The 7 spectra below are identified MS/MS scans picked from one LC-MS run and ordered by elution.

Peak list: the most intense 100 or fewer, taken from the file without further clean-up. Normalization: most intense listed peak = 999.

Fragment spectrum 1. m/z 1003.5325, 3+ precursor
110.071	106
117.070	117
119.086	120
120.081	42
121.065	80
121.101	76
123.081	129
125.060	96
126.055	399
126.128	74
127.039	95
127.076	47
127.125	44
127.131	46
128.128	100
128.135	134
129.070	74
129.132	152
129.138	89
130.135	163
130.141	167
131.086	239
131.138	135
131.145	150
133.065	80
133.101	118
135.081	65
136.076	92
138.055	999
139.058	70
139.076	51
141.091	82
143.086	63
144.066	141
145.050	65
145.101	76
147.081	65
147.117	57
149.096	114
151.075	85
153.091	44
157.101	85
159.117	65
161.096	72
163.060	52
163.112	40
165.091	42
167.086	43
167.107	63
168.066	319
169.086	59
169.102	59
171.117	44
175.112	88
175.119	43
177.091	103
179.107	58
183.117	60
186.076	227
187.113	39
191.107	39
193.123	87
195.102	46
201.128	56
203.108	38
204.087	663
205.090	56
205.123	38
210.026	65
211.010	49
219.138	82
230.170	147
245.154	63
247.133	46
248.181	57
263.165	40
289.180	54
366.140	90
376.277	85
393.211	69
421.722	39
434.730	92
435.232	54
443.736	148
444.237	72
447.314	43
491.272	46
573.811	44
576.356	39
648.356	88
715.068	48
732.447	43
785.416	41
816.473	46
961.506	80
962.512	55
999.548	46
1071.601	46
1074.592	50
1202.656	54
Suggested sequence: [+229.1629]-FAAEHTIFASNTSSLQITNIANATTR
Assignment confidence: 90%
Could also be: none
Monoisotopic mass: 3007.5566 Da; Mass error: +6.3 ppm; Precursor neutral mass: 3007.576 Da; Stretches of unproven order: F1-E4, A9-L15, T18-T25
Peak assignments:
mz,ion
110.07,Imm-H
120.08,Imm-F
126.13,tag reporter
127.13,tag reporter
127.13,tag reporter
128.13,tag reporter
128.14,tag reporter
129.13,tag reporter
129.14,tag reporter
130.14,tag reporter
130.14,tag reporter
131.14,tag reporter
131.15,tag reporter
175.12,y1
230.17,cleaved tag
393.21,b5++
434.73,b6-H2O++
435.23,b6-H2O++ M+1
443.74,b6++
444.24,b6++ M+1
491.27,b7-H2O++
573.81,b8++
648.36,b4
785.42,b5
961.51,y9
962.51,y9 M+1
999.55,b7
1074.59,y10
1202.66,y11

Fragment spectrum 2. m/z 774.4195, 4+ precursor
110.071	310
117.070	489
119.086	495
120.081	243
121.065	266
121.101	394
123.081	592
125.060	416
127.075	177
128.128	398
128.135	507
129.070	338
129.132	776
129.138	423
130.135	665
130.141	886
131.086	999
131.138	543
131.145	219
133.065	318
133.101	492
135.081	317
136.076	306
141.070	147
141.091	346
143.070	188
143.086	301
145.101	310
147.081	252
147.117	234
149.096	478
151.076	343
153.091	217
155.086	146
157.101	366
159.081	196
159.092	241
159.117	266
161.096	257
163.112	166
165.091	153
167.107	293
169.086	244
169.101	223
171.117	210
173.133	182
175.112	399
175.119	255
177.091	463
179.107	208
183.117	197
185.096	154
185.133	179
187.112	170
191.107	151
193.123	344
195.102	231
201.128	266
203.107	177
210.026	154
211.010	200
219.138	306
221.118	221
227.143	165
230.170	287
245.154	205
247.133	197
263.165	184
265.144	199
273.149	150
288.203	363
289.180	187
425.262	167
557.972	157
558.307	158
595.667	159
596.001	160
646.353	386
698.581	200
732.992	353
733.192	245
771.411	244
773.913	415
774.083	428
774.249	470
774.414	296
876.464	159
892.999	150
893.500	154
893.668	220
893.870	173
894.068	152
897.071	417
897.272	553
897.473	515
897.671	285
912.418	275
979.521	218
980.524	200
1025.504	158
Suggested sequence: [+229.1629]-GIWHNDNK[+229.1629]TFLVWINEEDHLR
Assignment confidence: 90%
Could also be: none
Monoisotopic mass: 3093.6190 Da; Mass error: +9.6 ppm; Precursor neutral mass: 3093.649 Da; Stretches of unproven order: G1-F10, V12-W13, N15-D18
Peak assignments:
mz,ion
110.07,Imm-H
120.08,Imm-F
128.13,tag reporter
128.14,tag reporter
129.13,tag reporter
129.14,tag reporter
130.14,tag reporter
130.14,tag reporter
131.14,tag reporter
131.15,tag reporter
159.09,Imm-W
175.12,y1
230.17,cleaved tag
288.20,y2
425.26,y3
557.97,b10+++
558.31,b10+++ M+1
595.67,b11+++
596.00,b11+++ M+1
774.41,p++++
893.00,b11++
893.50,b11++ M+1
912.42,y7
1025.50,y8

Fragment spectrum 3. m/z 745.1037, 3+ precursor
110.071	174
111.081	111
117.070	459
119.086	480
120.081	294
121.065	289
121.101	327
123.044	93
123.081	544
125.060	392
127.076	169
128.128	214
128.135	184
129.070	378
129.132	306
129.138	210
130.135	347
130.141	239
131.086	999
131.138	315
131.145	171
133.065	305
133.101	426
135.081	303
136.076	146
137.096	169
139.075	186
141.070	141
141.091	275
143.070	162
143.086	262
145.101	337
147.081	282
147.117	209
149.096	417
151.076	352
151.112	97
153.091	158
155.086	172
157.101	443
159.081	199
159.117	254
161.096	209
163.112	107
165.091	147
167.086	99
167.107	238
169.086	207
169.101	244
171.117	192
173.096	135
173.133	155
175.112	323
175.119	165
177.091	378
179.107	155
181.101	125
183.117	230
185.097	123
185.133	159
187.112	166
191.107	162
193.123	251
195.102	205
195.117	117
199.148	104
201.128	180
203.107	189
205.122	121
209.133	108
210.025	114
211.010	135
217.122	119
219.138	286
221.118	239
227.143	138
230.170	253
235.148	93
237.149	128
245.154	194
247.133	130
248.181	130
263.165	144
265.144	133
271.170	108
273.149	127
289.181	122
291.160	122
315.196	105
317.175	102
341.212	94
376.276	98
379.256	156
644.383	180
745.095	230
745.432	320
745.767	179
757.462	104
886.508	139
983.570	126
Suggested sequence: [+229.1629]-LDSVIEFSIQDSLLIRR
Assignment confidence: 90%
Could also be: none
Monoisotopic mass: 2232.2681 Da; Mass error: +9.5 ppm; Precursor neutral mass: 2232.289 Da; Stretches of unproven order: L1-V4, F7-D11, S12-R16
Peak assignments:
mz,ion
120.08,Imm-F
128.13,tag reporter
128.14,tag reporter
129.13,tag reporter
129.14,tag reporter
130.14,tag reporter
130.14,tag reporter
131.14,tag reporter
131.15,tag reporter
175.12,y1
230.17,cleaved tag
379.26,y6++
644.38,b4
745.10,p+++
745.43,p+++ M+1
745.77,p+++ M+2
757.46,b5
886.51,b6
983.57,y8-NH3

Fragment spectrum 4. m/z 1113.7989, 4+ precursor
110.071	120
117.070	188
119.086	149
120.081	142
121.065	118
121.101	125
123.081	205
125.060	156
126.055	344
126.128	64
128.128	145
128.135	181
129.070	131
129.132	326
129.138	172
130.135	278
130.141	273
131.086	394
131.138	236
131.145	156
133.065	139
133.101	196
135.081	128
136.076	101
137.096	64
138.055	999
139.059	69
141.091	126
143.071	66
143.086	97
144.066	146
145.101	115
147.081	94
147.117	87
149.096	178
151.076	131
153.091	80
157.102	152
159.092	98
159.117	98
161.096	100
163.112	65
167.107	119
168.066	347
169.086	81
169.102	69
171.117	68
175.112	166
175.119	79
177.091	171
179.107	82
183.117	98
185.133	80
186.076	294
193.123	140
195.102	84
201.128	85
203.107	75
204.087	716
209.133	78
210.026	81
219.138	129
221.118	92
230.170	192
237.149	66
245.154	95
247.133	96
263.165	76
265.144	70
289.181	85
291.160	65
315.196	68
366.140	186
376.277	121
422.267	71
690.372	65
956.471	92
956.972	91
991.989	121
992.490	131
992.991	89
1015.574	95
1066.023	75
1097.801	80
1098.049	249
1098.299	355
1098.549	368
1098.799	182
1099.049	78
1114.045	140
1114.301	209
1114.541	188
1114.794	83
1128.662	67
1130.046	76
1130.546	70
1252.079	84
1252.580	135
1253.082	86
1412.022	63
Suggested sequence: [+229.1629]-MEYFRPNIVVSGC[+57.0215]EAFEEDTWDELLIGDVEM[+15.9949]K[+229.1629]R
Assignment confidence: 90%
Could also be: none
Monoisotopic mass: 4451.1529 Da; Mass error: +3.0 ppm; Precursor neutral mass: 4451.166 Da; Stretches of unproven order: M1-V9, V10-A15, F16-E17, E18-D19, T20-K32
Peak assignments:
mz,ion
120.08,Imm-F
126.13,tag reporter
128.13,tag reporter
128.14,tag reporter
129.13,tag reporter
129.14,tag reporter
130.14,tag reporter
130.14,tag reporter
131.14,tag reporter
131.15,tag reporter
136.08,Imm-Y
159.09,Imm-W
175.12,y1
230.17,cleaved tag
690.37,b9++
991.99,b15++
992.49,b15++ M+1
992.99,b15++ M+2
1015.57,y7-CH4SO
1097.80,p-CH4SO++++
1098.05,p-CH4SO++++ M+1
1098.30,p-CH4SO++++ M+2
1098.55,p-CH4SO++++ M+3
1128.66,y8-CH4SO
1130.05,b17++
1130.55,b17++ M+1
1252.08,b19++
1252.58,b19++ M+1
1253.08,b19++ M+2

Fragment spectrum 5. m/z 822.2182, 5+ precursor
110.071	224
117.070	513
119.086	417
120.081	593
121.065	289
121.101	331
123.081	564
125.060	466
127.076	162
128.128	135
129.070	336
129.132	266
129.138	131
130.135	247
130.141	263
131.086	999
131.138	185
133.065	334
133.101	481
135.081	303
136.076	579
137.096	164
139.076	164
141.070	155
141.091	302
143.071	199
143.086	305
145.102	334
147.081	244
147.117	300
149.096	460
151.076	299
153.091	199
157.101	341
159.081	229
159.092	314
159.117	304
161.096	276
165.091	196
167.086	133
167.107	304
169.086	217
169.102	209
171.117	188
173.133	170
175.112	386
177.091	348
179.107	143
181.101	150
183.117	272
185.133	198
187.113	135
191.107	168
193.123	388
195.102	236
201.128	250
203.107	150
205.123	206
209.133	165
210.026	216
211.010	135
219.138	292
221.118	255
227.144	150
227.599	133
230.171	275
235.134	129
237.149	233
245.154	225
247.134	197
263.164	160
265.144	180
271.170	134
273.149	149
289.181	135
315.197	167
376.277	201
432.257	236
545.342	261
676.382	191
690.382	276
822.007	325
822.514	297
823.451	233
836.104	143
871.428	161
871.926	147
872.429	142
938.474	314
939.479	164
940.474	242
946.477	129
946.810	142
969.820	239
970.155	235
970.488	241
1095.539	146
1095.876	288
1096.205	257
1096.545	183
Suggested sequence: [+229.1629]-LGLPSRDYYEC[+57.0215]TGIYK[+229.1629]EAC[+57.0215]TAYVDFMISVAR
Assignment confidence: 90%
Could also be: none
Monoisotopic mass: 4106.0357 Da; Mass error: +4.6 ppm; Precursor neutral mass: 4106.055 Da; Stretches of unproven order: L1-G13, I14-A21, Y22-V23, S28-R31
Peak assignments:
mz,ion
120.08,Imm-F
128.13,tag reporter
129.13,tag reporter
129.14,tag reporter
130.14,tag reporter
130.14,tag reporter
131.14,tag reporter
136.08,Imm-Y
230.17,cleaved tag
432.26,y4
545.34,y5
676.38,y6
871.43,b13++
871.93,b13++ M+1
872.43,b13++ M+2
938.47,y8
939.48,y8 M+1
969.82,b21+++
970.16,b21+++ M+1
970.49,b21+++ M+2
1095.54,b24+++
1095.88,b24+++ M+1
1096.21,b24+++ M+2
1096.55,b24+++ M+3

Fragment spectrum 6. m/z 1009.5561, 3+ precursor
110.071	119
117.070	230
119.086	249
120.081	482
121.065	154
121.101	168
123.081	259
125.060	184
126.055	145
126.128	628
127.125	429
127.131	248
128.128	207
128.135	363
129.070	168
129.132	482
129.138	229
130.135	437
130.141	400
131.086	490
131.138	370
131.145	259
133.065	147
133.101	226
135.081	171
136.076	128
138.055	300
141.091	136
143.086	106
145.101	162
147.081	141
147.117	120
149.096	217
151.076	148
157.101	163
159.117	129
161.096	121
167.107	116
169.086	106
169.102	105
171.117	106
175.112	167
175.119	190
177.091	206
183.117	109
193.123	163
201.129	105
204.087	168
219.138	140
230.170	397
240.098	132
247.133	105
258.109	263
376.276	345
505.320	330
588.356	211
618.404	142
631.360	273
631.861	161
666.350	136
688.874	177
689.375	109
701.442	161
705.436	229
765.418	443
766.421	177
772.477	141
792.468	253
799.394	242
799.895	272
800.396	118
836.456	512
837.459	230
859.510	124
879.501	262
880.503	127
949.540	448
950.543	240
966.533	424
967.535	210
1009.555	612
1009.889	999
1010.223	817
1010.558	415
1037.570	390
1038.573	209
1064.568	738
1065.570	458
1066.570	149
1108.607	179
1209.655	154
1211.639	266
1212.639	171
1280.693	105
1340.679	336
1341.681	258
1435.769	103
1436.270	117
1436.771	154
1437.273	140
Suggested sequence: [+229.1629]-GTTVIASLTSVLYDDK[+229.1629]EFLNPER
Assignment confidence: 90%
Could also be: none
Monoisotopic mass: 3025.6378 Da; Mass error: +2.9 ppm; Precursor neutral mass: 3025.646 Da; Stretches of unproven order: G1-V4, L8-D14, K16-E22
Peak assignments:
mz,ion
120.08,Imm-F
126.13,tag reporter
127.13,tag reporter
127.13,tag reporter
128.13,tag reporter
128.14,tag reporter
129.13,tag reporter
129.14,tag reporter
130.14,tag reporter
130.14,tag reporter
131.14,tag reporter
131.15,tag reporter
136.08,Imm-Y
175.12,y1
230.17,cleaved tag
588.36,b4
631.36,y8++
631.86,y8++ M+1
688.87,y9++
689.38,y9++ M+1
701.44,b5
772.48,b6
859.51,b7
1009.56,p+++
1009.89,p+++ M+1
1010.22,p+++ M+2
1010.56,p+++ M+3
1211.64,y19-NH3++

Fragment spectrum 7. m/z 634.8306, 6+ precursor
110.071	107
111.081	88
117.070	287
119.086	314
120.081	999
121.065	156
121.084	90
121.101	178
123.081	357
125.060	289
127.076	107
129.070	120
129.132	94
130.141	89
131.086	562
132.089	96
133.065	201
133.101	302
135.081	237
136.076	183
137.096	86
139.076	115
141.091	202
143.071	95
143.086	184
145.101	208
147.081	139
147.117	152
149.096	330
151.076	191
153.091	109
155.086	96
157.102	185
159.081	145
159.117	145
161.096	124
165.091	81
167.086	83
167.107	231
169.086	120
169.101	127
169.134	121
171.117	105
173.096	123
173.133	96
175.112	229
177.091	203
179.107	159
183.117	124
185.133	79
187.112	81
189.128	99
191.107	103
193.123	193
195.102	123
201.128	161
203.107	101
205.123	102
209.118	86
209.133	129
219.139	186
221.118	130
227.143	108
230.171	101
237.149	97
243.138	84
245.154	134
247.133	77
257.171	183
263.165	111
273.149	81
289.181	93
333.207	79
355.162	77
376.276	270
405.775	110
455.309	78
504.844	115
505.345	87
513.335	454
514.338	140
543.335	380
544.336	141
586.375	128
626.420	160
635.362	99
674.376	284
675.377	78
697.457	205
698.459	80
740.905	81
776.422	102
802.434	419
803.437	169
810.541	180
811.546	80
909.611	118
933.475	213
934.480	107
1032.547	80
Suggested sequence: [+229.1629]-IEAMQMVPVPSSTFGSFFDGDC[+57.0215]YVVLAIHK[+229.1629]
Assignment confidence: 90%
Could also be: none
Monoisotopic mass: 3802.9178 Da; Mass error: +5.8 ppm; Precursor neutral mass: 3802.940 Da; Stretches of unproven order: I1-A3, P8-C22
Peak assignments:
mz,ion
110.07,Imm-H
120.08,Imm-F
121.08,Imm-F M+1
129.13,tag reporter
130.14,tag reporter
136.08,Imm-Y
230.17,cleaved tag
257.17,y2++
376.28,y1
405.78,y5++
455.31,y6++
504.84,y7++
505.35,y7++ M+1
513.34,y2
514.34,y2 M+1
543.34,b3
544.34,b3 M+1
586.38,y8++
626.42,y3
674.38,b4
675.38,b4 M+1
697.46,y4
698.46,y4 M+1
802.43,b5
803.44,b5 M+1
810.54,y5
811.55,y5 M+1
909.61,y6
933.48,b6
934.48,b6 M+1
1032.55,b7

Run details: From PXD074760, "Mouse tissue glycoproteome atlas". Organism: Mus musculus. This study builds a tissue-resolved N-glycoproteome and proteome atlas of adult male and female C57BL/6N mice across 19 tissues to find sex-linked glycosylation differences. For each tissue, digests from five male and five female mice plus a pooled reference were TMT11plex-labelled, then analysed as HILIC-enriched glycopeptide and unenriched peptide fractions. The sample: strain: C57BL/6N; material: small intestine; extract: glycopeptide enriched (ZIC-HILIC); sex: 5 male and 5 female mice plus pooled reference in one TMT set. Enzymatic digestion was performed using trypsin. MS2 spectra: HCD, acquired on Orbitrap Exploris 240.